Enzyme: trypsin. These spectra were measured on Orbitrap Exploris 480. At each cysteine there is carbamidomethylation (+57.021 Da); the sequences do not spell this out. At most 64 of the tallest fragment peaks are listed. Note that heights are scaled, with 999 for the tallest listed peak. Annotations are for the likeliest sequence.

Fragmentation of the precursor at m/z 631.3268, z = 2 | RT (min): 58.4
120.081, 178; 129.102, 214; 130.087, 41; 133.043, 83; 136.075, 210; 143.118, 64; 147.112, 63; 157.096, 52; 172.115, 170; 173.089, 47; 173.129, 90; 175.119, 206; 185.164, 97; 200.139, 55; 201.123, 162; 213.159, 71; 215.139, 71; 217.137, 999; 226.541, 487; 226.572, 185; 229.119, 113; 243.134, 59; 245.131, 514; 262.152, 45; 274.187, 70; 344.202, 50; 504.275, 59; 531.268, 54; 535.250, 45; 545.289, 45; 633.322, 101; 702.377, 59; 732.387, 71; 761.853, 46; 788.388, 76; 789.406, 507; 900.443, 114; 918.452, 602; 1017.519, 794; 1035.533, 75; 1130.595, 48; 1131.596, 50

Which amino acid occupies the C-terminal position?
Residue: arginine (R).

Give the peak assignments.
175.119,y1
262.152,y2
504.275,y4
633.322,y5
732.387,y6
789.406,y7
918.452,y8
1017.519,y9
1130.595,y10
245.131,b2
344.202,b3
900.443,y8-H2O
217.137,a2
129.102,int GV-CO
157.096,int GV
173.129,int IS-CO
185.164,int IV-CO
201.123,int IS
213.159,int IV
215.139,int EI-CO
229.119,int VE
243.134,int EI
1131.596,y10 isotope

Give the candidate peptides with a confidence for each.
MIVEGVEEISR (confidence 99%)

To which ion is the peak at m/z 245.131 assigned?
Ion b2 is the peak at m/z 245.131: the first 2 residues (MI), charge 1+.

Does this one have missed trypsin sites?
Zero missed sites.